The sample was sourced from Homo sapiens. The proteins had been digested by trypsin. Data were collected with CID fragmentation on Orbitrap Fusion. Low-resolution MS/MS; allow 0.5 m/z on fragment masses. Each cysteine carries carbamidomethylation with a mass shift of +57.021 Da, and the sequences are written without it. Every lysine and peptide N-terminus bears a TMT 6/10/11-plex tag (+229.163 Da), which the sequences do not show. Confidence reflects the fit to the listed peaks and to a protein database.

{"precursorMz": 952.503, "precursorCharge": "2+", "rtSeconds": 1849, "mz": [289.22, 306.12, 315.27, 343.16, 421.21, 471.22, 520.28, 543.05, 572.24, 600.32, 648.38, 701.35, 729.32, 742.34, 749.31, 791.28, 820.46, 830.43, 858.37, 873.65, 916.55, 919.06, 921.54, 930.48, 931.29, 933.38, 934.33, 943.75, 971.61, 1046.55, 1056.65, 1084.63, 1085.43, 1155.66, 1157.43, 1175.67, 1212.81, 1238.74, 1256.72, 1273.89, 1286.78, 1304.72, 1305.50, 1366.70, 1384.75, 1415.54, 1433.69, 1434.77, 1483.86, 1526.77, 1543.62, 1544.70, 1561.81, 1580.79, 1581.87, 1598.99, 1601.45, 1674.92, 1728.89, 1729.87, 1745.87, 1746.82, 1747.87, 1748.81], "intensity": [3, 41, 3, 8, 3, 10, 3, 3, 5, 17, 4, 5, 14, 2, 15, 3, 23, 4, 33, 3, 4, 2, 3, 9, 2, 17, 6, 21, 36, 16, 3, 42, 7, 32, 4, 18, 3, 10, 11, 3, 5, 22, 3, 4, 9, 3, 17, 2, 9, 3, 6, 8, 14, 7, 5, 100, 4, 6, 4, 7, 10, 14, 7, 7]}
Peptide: LQEEELLATQVDMR, confident
Mods: only the fixed ones | Elemental formula: C78[13C]4H139N20[15N]O28S | Monoisotopic mass: 1902.9924 Da | Matched intensity: 86% | Bond coverage: 13 of 13 | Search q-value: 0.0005 | Stretches of unproven order: none
Fragment ions: [(289.22, "y2-17"), (306.12, "y2"), (315.27, "a1"), (343.16, "b1"), (421.21, "y3"), (471.22, "b2"), (520.28, "y4"), (572.24, "a3"), (600.32, "b3"), (648.38, "y5"), (701.35, "a4"), (729.32, "b4"), (749.31, "y6"), (820.46, "y7"), (830.43, "a5"), (858.37, "b5"), (916.55, "y8-17"), (933.38, "y8"), (934.33, "y8 isotope"), (943.75, "p-18(2+)"), (971.61, "b6"), (1046.55, "y9"), (1056.65, "a7"), (1084.63, "b7"), (1085.43, "b7 isotope"), (1155.66, "b8"), (1175.67, "y10"), (1238.74, "b9-18"), (1256.72, "b9"), (1286.78, "y11-18"), (1304.72, "y11"), (1366.70, "b10-18"), (1384.75, "b10"), (1415.54, "y12-18"), (1433.69, "y12"), (1434.77, "y12 isotope"), (1483.86, "b11"), (1543.62, "y13-18"), (1544.70, "y13-17"), (1561.81, "y13"), (1580.79, "b12-18"), (1598.99, "b12"), (1729.87, "b13")]